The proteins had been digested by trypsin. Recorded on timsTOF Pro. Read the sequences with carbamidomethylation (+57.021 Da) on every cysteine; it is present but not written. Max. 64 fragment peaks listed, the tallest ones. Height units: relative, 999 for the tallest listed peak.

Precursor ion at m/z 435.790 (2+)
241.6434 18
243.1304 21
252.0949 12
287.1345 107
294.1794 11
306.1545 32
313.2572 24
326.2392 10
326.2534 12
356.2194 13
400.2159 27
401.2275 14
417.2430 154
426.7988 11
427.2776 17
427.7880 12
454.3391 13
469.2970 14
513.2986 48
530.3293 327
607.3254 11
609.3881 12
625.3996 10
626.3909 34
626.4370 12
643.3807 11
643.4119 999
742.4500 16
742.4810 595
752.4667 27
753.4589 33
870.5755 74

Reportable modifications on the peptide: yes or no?
No, none to report.

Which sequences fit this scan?
KVILLER (99%)

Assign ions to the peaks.
y3 at 417.2430, y4 at 530.3293, y5 at 643.4119, y6 at 742.4810, b4 at 454.3391, y2-17 at 287.1345, y3-17 at 400.2159, y4-17 at 513.2986, y5-18 at 625.3996, y5-17 at 626.3909, a3 at 313.2572, parent-17^2 at 427.2776, parent at 870.5755, internal LLE at 356.2194

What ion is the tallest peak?
mz=643.4119; ion=y5; description=the last 5 residues (ILLER), charge 1+

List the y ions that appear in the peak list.
y3, y4, y5 and y6.

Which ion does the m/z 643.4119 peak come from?
It is y5 at m/z 643.4119: the last 5 residues (ILLER), charge 1+.

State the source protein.
Large ribosomal subunit protein bL9 (rplI, B8GVN4), residues 2 to 8.